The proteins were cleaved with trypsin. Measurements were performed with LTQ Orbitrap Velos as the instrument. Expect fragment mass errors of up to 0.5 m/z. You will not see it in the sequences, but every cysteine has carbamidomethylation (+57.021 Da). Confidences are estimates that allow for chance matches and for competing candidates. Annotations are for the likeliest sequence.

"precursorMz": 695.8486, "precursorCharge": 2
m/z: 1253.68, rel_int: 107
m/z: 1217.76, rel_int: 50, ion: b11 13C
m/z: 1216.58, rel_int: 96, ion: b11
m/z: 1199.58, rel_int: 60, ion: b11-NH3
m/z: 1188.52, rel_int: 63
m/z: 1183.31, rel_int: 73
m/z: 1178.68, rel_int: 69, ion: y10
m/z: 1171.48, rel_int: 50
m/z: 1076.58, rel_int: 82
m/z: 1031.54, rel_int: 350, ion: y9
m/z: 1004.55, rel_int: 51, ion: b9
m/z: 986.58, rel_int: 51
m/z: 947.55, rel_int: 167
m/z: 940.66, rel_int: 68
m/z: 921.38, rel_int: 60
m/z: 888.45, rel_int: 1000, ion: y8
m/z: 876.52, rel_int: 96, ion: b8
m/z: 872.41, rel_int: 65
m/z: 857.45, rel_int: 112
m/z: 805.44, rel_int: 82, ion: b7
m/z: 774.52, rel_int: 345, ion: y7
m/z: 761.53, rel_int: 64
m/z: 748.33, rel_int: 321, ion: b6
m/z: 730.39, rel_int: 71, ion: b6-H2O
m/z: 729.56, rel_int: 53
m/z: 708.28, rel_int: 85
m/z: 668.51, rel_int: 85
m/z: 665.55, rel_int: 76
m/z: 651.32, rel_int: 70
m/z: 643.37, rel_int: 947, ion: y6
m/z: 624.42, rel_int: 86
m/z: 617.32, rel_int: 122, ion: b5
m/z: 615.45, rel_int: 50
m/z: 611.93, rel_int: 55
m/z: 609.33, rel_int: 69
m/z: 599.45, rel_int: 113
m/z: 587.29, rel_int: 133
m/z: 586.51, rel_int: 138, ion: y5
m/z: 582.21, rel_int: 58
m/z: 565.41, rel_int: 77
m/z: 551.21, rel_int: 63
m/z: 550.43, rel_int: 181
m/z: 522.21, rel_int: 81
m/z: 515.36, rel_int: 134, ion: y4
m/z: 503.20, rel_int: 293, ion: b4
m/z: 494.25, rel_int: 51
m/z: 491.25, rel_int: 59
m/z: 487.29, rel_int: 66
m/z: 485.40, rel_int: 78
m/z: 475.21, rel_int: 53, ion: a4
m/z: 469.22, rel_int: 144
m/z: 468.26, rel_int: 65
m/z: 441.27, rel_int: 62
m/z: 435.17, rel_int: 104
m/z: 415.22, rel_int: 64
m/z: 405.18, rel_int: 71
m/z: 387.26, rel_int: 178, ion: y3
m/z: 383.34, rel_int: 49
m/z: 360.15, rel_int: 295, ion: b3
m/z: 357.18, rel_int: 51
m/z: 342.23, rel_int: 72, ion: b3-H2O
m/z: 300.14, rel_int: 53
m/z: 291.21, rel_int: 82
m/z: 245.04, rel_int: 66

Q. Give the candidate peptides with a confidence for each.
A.
- DPFE(+14.02)NMGAQLVR - 90%

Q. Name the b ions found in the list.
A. b3, b4, b5, b6, b7, b8, b9 and b11.